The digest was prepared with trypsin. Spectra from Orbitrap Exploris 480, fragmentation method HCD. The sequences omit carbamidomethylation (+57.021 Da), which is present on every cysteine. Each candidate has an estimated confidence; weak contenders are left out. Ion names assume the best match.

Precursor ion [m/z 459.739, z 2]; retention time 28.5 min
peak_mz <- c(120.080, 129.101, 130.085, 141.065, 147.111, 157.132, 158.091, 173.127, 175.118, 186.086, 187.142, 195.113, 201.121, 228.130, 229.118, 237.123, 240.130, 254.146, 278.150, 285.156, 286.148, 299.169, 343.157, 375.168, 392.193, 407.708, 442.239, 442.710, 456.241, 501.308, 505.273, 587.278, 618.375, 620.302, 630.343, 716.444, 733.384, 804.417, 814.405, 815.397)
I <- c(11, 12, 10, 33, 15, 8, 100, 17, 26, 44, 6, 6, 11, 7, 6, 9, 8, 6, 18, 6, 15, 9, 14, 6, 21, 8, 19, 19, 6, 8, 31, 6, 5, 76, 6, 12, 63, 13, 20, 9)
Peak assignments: 158.091 (a_2), 620.302 (y_5), 733.384 (y_6), 186.086 (b_2), 505.273 (y_4), 392.193 (y_3), 278.150 (y_2), 147.111 (y_1), 343.157 (int(DLN)), 804.417 (y_7), 129.101 (y_1-H2O), 130.085 (y_1-NH3), 299.169 (b_3), 228.130 (int(LN)), 456.241 (int(LDLN)), 375.168 (y_3-NH3)
Candidates, best first:
1. NALDLNMK	0.99
PTMs: none
Share of listed intensity explained: 61%
Cleavages seen: 7 of 7
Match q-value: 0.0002
Protein match: Heme oxygenase 2 (HMOX2, P30519)
Protein positions: 207-214
Residues whose order the peaks leave open: none